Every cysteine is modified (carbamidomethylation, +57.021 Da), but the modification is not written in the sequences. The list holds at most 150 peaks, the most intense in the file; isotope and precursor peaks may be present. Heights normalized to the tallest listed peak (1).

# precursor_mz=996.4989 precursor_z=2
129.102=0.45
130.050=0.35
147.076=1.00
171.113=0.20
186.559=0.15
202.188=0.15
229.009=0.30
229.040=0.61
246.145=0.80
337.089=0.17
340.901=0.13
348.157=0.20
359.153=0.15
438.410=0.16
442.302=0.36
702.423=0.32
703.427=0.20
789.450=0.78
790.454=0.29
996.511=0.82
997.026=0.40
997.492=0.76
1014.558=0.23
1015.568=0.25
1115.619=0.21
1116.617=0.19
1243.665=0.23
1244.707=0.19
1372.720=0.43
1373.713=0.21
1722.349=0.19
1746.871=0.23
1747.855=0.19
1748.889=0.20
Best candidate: KLLSPYSPQTQETDSAVQ
Conf.: almost certain, 99%
Runners-up: nothing close
Mods: none; Matched intensity: 56%; Bond coverage: 9 of 17; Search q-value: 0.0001; Organism: Homo sapiens; Measured neutral mass: 1990.983 Da; Residues whose order the peaks leave open: K1-S4, P5-Y6, P8-Q9, T13-A16
Annotation:
- y1, 147.076
- y2, 246.145
- b4, 442.302
- b6, 702.423
- b7, 789.450
- b9, 1014.558
- b10, 1115.619
- b11, 1243.665
- b12, 1372.720
- b16, 1746.871
- y1-NH3, 130.050
- internal-AV, 171.113
- internal-SPY, 348.157
- b6 13C, 703.427
- b7 13C, 790.454
- b9 13C, 1015.568
- b10 13C, 1116.617
- b12 13C, 1373.713

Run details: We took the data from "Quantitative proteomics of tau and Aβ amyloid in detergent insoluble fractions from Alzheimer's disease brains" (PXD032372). This sample is of Homo sapiens origin. Experimental condition: material: frontal cortex; clinical group: Alzheimer's disease. The digestion used Lys-N. Measured on Orbitrap Eclipse (HCD).